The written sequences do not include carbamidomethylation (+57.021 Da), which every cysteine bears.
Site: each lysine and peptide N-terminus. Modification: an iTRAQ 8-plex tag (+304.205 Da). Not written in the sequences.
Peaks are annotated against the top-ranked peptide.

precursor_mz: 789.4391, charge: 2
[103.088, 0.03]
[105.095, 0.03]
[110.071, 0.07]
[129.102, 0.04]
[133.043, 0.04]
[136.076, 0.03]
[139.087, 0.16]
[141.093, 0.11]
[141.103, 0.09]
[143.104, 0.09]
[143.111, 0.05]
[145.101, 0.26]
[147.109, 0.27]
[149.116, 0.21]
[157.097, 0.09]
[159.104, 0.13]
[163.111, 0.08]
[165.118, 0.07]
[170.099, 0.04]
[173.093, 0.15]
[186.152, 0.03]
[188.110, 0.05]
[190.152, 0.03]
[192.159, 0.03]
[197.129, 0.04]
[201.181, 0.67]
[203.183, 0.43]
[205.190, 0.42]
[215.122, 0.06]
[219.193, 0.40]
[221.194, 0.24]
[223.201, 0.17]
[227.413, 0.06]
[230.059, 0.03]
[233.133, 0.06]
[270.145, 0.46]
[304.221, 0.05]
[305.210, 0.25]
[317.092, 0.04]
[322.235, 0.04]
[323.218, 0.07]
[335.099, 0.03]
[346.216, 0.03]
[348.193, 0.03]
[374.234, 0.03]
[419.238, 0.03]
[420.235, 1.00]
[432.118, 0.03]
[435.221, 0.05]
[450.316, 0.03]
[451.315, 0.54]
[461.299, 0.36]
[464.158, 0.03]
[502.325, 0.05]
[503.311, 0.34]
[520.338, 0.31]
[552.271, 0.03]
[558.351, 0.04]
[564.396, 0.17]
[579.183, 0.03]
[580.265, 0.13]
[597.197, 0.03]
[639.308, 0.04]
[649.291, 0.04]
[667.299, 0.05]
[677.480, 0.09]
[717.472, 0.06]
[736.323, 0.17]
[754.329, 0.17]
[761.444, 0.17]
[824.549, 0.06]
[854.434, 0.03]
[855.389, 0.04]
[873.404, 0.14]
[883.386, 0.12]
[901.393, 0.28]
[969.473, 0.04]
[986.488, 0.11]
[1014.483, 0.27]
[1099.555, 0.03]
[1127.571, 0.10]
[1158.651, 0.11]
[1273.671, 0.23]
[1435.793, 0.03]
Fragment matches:
451.315: y1
564.396: y2
677.480: y3
824.549: y4
1158.651: y7
420.235: b1
580.265: b2
667.299: b3
754.329: b4
901.393: b5
1014.483: b6
1127.571: b7
649.291: b3-H2O
736.323: b4-H2O
883.386: b5-H2O
552.271: a2
639.308: a3
873.404: a5
986.488: a6
335.099: int CSS
435.221: int SSFL
133.043: imm. C(cam)
305.210: whole tag
Putative peptide: N(deam)CSSFLIK
P(correct): 99%
Elemental formula: C56[13C]14H116N16[15N]2O20S | Monoisotopic mass: 1576.8744 Da | Error: -6.8 ppm | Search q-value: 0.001 | Order not fixed by the main ion series: none

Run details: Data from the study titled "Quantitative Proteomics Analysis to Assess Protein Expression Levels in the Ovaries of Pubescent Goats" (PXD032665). This sample is of Capra hircus origin. The digest was prepared with trypsin. Instrument = Q Exactive HF.